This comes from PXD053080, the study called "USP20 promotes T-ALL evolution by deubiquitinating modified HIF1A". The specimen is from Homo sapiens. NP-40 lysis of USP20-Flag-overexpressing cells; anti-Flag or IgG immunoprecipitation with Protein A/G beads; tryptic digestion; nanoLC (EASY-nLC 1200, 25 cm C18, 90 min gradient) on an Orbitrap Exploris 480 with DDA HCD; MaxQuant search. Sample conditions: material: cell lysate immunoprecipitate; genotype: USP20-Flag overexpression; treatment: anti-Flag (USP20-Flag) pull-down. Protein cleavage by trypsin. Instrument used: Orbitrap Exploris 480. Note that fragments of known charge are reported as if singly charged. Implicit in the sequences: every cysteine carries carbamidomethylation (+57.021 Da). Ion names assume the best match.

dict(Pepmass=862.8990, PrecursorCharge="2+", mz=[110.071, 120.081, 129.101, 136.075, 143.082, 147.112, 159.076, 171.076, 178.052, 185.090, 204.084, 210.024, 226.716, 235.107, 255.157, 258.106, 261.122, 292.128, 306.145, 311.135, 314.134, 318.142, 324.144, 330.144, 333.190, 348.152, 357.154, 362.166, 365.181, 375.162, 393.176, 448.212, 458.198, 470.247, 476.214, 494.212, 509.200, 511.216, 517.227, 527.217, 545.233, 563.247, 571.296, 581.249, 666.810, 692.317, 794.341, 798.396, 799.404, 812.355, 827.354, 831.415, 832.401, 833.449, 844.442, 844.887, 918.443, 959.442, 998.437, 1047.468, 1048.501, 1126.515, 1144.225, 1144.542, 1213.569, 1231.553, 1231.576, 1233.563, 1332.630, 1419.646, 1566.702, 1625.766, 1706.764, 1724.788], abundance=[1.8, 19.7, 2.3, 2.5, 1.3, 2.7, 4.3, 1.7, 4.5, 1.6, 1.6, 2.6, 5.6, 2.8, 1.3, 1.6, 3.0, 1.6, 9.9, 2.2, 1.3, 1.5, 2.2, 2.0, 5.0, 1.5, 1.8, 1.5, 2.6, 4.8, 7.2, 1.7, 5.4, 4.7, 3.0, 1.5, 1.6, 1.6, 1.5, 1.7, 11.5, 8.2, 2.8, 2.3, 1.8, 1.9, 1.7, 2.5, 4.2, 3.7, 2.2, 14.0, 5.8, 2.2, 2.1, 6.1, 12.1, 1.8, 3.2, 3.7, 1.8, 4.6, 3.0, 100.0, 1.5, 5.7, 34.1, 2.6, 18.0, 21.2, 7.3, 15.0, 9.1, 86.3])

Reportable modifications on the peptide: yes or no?
No, there is none to report.

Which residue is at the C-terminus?
K, that is, lysine.

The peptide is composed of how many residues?
Its length is 15 residues.

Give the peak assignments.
[(1144.542, "y9"), (1724.788, "prec"), (1231.576, "y10"), (1419.646, "y12"), (120.081, "immonium F"), (1332.630, "y11"), (831.415, "y6"), (918.443, "y7"), (306.145, "b3"), (563.247, "b6-H2O"), (1566.702, "y13"), (393.176, "b4"), (333.190, "y2"), (375.162, "b4-H2O"), (470.247, "y3"), (1126.515, "y9-H2O"), (159.076, "b2"), (476.214, "b5-H2O"), (261.122, "PY internal"), (235.107, "FS internal"), (571.296, "y4"), (147.112, "y1"), (365.181, "a4"), (136.075, "immonium Y"), (129.101, "y1-H2O"), (581.249, "b6"), (324.144, "HW internal"), (330.144, "SPY-H2O internal"), (666.810, "y11++"), (110.071, "immonium H"), (292.128, "GFS internal"), (185.090, "SP internal"), (1213.569, "y10-H2O"), (348.152, "SPY internal"), (314.134, "SPE internal")]

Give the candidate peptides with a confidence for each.
TGFSTSPESPYTHWK
Certainty: 0.99

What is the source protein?
Protein arginine N-methyltransferase 1 (PRMT1, Q99873), residues 299 to 313.

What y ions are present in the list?
y1, y2, y3, y4, y6, y7, y9, y10, y11, y12 and y13.

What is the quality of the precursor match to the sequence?
-0.4 ppm, based on a calculated m/z of 862.8994.

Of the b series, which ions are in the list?
b2, b3, b4 and b6.